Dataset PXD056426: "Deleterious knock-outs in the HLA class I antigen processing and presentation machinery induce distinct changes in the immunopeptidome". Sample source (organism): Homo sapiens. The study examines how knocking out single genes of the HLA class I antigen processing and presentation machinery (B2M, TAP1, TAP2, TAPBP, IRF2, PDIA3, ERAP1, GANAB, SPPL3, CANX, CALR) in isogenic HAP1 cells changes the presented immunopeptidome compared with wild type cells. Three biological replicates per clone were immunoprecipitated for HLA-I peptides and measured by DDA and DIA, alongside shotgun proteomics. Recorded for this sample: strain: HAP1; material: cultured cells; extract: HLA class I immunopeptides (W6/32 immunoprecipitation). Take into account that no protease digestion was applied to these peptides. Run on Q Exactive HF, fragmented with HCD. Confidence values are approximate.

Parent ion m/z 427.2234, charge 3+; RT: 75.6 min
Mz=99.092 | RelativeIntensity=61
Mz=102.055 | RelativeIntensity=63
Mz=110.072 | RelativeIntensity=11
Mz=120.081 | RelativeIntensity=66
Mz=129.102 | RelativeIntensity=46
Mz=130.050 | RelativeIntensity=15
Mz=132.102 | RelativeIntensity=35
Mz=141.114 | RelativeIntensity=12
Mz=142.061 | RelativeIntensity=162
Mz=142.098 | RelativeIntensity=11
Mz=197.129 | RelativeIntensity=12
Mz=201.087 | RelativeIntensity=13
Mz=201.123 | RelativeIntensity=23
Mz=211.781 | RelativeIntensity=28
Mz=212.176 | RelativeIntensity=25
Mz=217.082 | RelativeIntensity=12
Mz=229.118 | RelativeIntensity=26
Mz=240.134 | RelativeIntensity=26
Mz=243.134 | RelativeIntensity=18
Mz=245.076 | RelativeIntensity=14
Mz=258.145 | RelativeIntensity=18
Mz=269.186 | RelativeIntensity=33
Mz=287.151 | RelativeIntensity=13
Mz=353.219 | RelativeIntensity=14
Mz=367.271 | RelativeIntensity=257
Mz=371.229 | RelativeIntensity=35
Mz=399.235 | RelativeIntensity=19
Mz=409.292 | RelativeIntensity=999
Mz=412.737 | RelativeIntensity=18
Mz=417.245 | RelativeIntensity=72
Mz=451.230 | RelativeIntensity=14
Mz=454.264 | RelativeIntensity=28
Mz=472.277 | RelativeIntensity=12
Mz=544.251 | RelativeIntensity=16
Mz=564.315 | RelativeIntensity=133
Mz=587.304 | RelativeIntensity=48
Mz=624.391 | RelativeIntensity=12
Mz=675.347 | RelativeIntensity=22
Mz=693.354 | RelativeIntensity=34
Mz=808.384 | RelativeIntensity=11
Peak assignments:
y1	132.10
y3	417.25
y4	564.32
y5	693.35
y6	808.38
b2	258.15
b3	371.23
b4	472.28
b5	587.30
y2-H2O	243.13
y3-H2O	399.24
y5-H2O	675.35
b2-H2O	240.13
b3-H2O	353.22
b4-H2O	454.26
immonium E	102.06
immonium F	120.08
Assignment: KELTDEFREL
Assignment confidence: 99%
Modifications: none
Molecular formula: C56H90N14O20
Calculated mass: 1278.6456 Da
Precursor mass error: +2.2 ppm
Intensity explained: 26%
Cleavages seen: 7 of 9
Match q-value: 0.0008
Source protein: Acyl-CoA (8-3)-desaturase (FADS1, O60427)
Position in protein: 106-115
Protein's organism: Homo sapiens
Observed mass: 1278.648 Da